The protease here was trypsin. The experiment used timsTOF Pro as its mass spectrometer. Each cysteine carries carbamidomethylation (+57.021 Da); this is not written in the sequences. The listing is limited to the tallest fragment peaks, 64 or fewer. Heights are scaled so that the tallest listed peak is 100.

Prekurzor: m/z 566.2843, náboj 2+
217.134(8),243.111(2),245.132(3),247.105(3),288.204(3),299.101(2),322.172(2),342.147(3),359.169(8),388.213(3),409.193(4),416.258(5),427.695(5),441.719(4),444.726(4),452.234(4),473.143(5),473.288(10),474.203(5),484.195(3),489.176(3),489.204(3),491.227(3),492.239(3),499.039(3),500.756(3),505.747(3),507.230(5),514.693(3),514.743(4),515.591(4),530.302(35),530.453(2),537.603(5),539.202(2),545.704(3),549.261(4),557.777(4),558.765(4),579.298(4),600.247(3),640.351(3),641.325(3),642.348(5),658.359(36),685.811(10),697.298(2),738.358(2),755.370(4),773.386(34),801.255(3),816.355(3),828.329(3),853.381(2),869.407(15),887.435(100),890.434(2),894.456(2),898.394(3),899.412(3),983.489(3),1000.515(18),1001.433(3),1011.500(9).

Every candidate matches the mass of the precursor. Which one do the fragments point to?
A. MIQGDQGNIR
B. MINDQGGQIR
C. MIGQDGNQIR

B, sequence MINDQGGQIR.

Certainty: secure
Interpreted peaks: y(8) (887.435) | y(6) (658.359) | y(5) (530.302) | y(7) (773.386) | y(9) (1000.515) | y(8)-H2O (869.407) | y(4) (473.288) | b(3) (359.169) | a(2) (217.134) | b(4) (474.203) | y(3) (416.258) | precursor-NH3++ (557.777) | y(7)-H2O (755.370) | b(2) (245.132) | b(3)-NH3 (342.147) | y(2) (288.204) | y(9)++ (500.756) | y(9)-NH3 (983.489) | y(6)-NH3 (641.325)